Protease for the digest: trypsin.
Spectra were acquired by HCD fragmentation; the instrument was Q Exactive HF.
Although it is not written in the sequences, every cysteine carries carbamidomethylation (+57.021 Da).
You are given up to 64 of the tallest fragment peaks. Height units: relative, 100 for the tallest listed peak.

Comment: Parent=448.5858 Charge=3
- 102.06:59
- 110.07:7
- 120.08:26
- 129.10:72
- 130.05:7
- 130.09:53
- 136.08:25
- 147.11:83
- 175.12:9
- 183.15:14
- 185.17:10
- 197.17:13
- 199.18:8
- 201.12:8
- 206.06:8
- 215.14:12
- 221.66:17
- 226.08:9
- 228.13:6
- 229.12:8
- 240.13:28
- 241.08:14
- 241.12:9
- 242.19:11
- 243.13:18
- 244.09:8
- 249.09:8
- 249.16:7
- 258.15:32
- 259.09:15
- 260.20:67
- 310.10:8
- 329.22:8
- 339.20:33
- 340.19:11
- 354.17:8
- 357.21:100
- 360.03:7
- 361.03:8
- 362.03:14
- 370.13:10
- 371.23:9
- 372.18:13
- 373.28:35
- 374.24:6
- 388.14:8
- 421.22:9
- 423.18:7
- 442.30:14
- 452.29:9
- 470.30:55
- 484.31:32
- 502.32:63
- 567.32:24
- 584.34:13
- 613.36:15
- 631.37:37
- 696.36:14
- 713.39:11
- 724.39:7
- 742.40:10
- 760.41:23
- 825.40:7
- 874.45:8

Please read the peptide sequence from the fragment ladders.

At charge 3+, a precursor m/z of 448.5858 gives a neutral mass of 1342.736 Da.

Series: y; read from: C-terminus; start: water plus a proton (19.018):
y1 147.11: +128.09 = K
y2 260.20: +113.09 = L/I
y3 373.28: +113.08 = L/I
y4 502.32: +129.04 = E
y5 631.37: +129.05 = E
y6 760.41: +129.04 = E
y7 874.45: +114.04 = N
Whole peptide (MH+) minus the last y ion: 469.29 = a stretch that the mass alone does not identify

b ladder as read from the N-terminus, with a proton (1.007) as the base:
b2 258.15: +257.14 = perhaps E + K, or R + T (order unknown)
b3 357.21: +99.06 = V
b4 470.30: +113.09 = L/I
b5 584.34: +114.04 = N
b6 713.39: +129.05 = E

That gives <257.14>VLNEEELLK; these steps do not settle the rest. Any L could be I.

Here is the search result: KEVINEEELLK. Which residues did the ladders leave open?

- KE: calculated 257.138, observed 257.14
The whole peptide comes to 1342.734 Da, against 1342.736 measured.

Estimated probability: 0.99
What each peak is: Imm-E 102.06; y1-H2O+ 129.10; y1-NH3+ 130.09; y1+ 147.11; EV-CO internal 201.12; EL-CO internal 215.14; NE-H2O internal 226.08; IN internal 228.13; EV internal 229.12; b2-H2O+ 240.13; EE-H2O internal 241.08; b2-NH3+ 241.12; y2-H2O+ 242.19; EL internal 243.13; NE internal 244.09; b2+ 258.15; EE internal 259.09; y2+ 260.20; a3+ 329.22; b3-H2O+ 339.20; b3-NH3+ 340.19; EEL-H2O internal 354.17; b3+ 357.21; EEE-H2O internal 370.13; EEL internal 372.18; y3+ 373.28; EEE internal 388.14; a4+ 442.30; b4-H2O+ 452.29; b4+ 470.30; y4-H2O+ 484.31; y4+ 502.32; b5-NH3+ 567.32; b5+ 584.34; y5-H2O+ 613.36; y5+ 631.37; b6-NH3+ 696.36; b6+ 713.39; y6-H2O+ 742.40; y6+ 760.41; b7-NH3+ 825.40; y7+ 874.45